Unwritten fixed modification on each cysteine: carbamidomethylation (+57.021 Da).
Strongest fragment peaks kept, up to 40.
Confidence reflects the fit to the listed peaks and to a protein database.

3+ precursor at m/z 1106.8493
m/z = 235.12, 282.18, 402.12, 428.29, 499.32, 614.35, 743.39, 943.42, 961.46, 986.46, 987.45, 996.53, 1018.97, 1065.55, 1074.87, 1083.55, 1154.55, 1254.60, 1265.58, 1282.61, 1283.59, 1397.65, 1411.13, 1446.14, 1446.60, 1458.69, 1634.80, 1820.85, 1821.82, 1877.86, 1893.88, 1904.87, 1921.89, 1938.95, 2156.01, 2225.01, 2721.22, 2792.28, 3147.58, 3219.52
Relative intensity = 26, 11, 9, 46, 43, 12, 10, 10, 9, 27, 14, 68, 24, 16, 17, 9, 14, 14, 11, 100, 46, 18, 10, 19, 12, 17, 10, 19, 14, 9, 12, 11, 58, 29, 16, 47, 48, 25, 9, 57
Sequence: GENEETLGRPAQPPSAGETPHS[Phospho]PGVEDAPIAK
Match probability: 90%
Mods: phosphorylation on S22
Chemical formula: C137H217N40O54P
Error: +1.8 ppm
Explained intensity: 69%
Species: Rattus norvegicus
Stretches of unproven order: G1-R9, P10-A11, P13-A16, G17-E18, P20-H21, P23-V25, P29-K32
Assignments: [(235.12, "int PH"), (282.18, "int API"), (402.12, "int PHS[Phospho]"), (428.29, "y(4)"), (499.32, "y(5)"), (614.35, "y(6)"), (743.39, "y(7)"), (961.46, "b(19)++"), (986.46, "b(9)"), (996.53, "y(10)"), (1018.97, "y(20)++"), (1065.55, "y(11)-H3PO4"), (1154.55, "b(11)"), (1265.58, "b(12)-NH3"), (1282.61, "b(12)"), (1397.65, "y(13)"), (1446.14, "b(28)++"), (1458.69, "b(14)-H2O"), (1634.80, "b(16)"), (1820.85, "b(18)"), (1904.87, "b(19)-NH3"), (1921.89, "b(19)"), (1938.95, "y(20)-H3PO4"), (2156.01, "b(21)"), (2225.01, "b(22)-H3PO4")]

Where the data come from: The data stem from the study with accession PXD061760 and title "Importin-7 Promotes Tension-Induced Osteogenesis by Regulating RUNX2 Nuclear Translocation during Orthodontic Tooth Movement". The sample was taken from Rattus norvegicus. Sample details: material: bone marrow mesenchymal stem cells (lysate); pull-down: anti-IPO7 antibody; extract: immunoprecipitate. The enzyme used for digestion was trypsin. Measured on Q Exactive. The peak lists were processed by MaxQuant, which moves fragments of known charge to their 1+ m/z.